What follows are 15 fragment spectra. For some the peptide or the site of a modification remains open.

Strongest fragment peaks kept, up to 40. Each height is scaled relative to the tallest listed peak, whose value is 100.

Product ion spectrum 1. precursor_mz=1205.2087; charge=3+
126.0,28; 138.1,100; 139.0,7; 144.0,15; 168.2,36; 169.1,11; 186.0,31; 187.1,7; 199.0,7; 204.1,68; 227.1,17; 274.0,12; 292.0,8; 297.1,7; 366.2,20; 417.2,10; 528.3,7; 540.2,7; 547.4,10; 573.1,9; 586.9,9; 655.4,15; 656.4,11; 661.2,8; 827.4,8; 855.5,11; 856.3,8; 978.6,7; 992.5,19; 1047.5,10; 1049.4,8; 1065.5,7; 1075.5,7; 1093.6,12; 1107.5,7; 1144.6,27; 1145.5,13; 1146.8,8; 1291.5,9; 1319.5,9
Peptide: unidentified

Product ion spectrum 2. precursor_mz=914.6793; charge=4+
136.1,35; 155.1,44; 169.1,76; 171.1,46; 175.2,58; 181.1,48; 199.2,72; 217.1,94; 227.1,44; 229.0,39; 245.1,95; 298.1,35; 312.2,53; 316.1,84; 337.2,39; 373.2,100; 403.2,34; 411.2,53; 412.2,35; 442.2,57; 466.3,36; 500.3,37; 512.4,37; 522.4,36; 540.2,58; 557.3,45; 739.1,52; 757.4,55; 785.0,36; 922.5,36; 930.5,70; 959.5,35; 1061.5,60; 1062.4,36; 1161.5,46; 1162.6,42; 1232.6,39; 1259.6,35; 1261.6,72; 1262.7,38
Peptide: not identified

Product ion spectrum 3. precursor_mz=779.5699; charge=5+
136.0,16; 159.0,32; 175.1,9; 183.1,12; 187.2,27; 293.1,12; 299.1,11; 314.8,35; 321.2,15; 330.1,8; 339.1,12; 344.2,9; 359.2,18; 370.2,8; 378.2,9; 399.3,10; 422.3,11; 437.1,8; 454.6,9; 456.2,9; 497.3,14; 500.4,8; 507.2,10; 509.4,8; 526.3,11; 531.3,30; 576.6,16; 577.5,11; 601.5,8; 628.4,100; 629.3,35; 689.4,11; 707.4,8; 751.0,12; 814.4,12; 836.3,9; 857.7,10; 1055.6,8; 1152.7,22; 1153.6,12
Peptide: none found

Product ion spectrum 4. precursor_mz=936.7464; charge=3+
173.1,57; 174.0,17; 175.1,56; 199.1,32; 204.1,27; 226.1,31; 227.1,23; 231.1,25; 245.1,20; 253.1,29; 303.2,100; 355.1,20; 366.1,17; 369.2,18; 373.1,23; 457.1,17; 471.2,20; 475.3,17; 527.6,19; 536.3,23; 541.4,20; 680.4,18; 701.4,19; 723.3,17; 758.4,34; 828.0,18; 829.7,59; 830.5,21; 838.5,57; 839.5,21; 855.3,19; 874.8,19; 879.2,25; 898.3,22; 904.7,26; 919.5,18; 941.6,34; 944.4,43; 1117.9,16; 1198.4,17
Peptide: unidentified

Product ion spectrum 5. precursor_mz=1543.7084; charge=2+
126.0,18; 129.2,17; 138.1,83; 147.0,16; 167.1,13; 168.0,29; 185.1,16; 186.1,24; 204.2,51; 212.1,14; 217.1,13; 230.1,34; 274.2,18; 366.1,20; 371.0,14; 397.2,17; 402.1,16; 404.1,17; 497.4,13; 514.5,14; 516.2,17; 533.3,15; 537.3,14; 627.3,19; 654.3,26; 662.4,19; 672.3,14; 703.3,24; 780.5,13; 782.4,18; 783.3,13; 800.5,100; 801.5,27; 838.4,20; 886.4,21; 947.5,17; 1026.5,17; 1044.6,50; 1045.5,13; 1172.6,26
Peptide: no reliable match

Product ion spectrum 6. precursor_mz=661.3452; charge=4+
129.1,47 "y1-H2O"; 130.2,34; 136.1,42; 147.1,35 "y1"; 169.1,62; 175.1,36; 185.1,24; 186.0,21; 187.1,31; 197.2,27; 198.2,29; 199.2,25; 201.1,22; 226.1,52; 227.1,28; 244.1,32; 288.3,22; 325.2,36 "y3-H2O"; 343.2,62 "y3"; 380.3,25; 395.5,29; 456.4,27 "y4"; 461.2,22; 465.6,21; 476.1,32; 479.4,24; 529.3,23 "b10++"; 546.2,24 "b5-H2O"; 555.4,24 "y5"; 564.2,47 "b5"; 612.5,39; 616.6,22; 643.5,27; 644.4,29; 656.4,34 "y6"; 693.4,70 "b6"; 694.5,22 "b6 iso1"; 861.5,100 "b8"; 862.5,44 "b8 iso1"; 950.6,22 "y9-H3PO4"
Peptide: LLEHAEPAPVQPQPSS[+79.9663]PQTVLPVK
Estimated probability: 0.85
Next best: LLEHAEPAPVQPQPS[+79.9663]SPQTVLPVK - 0.10
Positional isomers that this scan does not fully resolve.

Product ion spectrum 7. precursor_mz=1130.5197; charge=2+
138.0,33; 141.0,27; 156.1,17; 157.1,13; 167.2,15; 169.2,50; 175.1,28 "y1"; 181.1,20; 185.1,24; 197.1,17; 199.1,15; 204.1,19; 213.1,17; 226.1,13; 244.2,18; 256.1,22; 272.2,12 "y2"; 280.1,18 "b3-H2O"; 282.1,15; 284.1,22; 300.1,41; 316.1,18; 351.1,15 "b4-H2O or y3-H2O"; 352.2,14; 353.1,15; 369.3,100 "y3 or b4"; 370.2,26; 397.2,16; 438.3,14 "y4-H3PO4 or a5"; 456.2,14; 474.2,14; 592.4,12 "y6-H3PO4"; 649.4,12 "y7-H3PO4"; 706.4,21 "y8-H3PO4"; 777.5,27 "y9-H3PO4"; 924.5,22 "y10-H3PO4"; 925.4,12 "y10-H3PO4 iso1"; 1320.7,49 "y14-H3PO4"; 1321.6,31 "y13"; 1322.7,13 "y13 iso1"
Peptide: ISPAPSDSSPGELFAGGPGS[+79.9663]PPR
Estimated probability: 0.99
Next best: none

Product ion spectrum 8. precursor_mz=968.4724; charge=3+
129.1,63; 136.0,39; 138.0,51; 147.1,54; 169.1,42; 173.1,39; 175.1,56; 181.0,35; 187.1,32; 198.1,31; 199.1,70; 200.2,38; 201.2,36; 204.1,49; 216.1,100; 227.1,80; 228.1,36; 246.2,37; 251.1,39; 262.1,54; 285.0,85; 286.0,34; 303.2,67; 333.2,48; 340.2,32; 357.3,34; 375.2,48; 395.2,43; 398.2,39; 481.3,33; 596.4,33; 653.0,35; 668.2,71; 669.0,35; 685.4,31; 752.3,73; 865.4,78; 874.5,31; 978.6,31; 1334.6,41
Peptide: not identified

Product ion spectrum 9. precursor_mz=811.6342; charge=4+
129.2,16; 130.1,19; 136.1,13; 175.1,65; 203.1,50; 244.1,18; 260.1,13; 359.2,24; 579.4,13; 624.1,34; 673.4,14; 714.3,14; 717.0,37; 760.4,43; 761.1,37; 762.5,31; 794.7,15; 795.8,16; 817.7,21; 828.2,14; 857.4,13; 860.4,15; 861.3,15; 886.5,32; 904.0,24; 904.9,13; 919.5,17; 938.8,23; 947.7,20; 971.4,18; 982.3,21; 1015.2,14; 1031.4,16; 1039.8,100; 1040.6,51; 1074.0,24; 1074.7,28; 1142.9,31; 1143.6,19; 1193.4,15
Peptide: unidentified

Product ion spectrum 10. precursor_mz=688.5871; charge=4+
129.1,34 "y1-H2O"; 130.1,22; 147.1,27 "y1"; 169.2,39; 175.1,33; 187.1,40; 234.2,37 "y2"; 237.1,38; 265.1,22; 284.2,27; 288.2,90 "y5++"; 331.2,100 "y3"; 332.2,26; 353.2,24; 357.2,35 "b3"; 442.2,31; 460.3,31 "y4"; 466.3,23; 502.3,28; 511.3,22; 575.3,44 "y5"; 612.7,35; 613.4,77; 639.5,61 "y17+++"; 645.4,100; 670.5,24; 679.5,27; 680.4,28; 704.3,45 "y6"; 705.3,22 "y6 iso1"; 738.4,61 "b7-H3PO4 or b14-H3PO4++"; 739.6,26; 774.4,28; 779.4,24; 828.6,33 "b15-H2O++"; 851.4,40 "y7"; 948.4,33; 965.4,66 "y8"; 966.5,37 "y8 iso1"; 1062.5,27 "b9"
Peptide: VTRPNTS[+79.9663]PEKPVSVTINFEDEPSK
Estimated probability: 0.70
Next best: VTRPNT[+79.9663]SPEKPVSVTINFEDEPSK - 0.25
Positional isomers that this scan does not fully resolve.

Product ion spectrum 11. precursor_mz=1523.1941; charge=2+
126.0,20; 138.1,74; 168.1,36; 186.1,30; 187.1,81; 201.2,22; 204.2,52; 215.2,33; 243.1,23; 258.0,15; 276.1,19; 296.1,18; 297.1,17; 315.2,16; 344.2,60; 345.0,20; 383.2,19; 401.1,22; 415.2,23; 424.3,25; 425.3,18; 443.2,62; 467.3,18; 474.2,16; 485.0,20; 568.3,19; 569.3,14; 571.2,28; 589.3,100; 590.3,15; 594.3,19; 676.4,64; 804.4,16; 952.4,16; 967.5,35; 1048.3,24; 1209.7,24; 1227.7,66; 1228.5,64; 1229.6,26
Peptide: no confident match

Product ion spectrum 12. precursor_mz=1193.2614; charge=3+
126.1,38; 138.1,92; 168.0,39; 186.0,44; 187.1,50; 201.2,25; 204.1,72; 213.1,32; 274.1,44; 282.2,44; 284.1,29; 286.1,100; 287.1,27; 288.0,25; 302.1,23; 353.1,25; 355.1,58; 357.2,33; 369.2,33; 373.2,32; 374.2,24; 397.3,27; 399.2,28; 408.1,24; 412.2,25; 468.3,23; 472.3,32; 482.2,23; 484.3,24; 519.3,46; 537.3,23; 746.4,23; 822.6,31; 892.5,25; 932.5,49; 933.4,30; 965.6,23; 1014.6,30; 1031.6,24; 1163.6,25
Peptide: no reliable match

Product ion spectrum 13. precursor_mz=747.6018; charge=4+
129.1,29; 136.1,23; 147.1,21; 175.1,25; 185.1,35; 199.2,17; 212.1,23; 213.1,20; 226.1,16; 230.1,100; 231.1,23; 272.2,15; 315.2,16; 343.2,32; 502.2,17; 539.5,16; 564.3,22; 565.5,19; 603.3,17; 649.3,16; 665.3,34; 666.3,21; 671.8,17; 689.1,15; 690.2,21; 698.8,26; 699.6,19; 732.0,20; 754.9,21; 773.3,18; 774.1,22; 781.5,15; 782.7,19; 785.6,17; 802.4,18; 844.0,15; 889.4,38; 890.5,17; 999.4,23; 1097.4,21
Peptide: unassigned

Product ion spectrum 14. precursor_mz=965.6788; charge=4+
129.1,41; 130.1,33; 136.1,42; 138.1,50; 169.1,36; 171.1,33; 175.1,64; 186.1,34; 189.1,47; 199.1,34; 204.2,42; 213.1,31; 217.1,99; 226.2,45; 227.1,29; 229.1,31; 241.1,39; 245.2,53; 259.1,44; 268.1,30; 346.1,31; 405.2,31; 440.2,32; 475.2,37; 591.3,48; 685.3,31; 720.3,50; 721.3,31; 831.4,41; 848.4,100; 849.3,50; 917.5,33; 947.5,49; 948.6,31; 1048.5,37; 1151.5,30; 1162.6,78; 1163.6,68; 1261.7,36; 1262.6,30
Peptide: unidentified

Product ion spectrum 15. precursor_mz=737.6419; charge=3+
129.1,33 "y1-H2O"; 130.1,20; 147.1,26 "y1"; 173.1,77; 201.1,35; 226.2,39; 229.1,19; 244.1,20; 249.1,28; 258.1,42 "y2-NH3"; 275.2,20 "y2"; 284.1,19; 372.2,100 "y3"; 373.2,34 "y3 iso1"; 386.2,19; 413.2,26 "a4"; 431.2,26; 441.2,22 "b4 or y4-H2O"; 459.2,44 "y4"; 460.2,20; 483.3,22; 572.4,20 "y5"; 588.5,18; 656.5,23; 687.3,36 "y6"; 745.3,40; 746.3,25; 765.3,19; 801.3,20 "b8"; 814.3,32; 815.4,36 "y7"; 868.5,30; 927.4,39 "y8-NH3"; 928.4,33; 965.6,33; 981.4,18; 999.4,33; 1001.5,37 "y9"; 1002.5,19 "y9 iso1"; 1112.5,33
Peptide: SESHGESSS[+79.9663]ELGEQDLSPQK
Estimated probability: 0.55
Next best: SESHGES[+79.9663]SSELGEQDLSPQK - 0.15; SESHGESS[+79.9663]SELGEQDLSPQK - 0.10; S[+79.9663]ESHGESSSELGEQDLSPQK - 0.10
Positional isomers that this scan does not fully resolve.

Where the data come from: The sample originates from Mus musculus. Instrument = Orbitrap Fusion Lumos. Fragments were measured at unit resolution, so match them within 0.5 m/z.